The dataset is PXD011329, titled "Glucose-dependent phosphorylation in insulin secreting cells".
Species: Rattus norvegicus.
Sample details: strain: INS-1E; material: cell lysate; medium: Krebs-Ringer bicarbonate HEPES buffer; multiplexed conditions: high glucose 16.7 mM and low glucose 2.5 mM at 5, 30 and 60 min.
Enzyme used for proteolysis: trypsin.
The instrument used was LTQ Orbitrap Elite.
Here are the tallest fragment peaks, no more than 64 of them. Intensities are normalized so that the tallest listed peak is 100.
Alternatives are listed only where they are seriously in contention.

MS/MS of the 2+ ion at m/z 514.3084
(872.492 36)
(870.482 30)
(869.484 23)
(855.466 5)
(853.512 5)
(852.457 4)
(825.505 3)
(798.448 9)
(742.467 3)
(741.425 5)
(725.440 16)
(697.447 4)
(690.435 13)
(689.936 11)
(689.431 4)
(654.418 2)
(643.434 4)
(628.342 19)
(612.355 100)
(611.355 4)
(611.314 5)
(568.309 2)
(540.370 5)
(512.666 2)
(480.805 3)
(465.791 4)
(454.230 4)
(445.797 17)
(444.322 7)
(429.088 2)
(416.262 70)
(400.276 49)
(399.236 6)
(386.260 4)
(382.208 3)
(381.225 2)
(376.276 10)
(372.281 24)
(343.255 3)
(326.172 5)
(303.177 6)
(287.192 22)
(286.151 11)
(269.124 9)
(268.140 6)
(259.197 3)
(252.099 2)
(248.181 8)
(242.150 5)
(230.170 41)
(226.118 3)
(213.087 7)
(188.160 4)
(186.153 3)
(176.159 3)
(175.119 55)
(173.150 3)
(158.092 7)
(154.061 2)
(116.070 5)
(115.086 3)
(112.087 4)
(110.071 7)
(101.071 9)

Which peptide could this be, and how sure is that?
[+229.1629]-GLPDLQR
P(correct): 99%

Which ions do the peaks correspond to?
y(1) (175.12) | y(2) (303.18) | y(3) (416.26) | y(5) (628.34) | y(6) (741.43) | b(1) (287.19) | b(2) (400.28) | b(4) (612.36) | b(5) (725.44) | y(1)-NH3 (158.09) | y(2)-NH3 (286.15) | y(3)-NH3 (399.24) | y(5)-NH3 (611.31) | a(1) (259.20) | a(2) (372.28) | a(5) (697.45) | PD internal (213.09) | LQ internal (242.15) | LPD internal (326.17) | PDLQ internal (454.23) | Imm-Q (101.07) | Imm-R-NH3 (112.09) | whole tag (230.17)

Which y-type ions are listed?
y1, y2, y3, y5 and y6.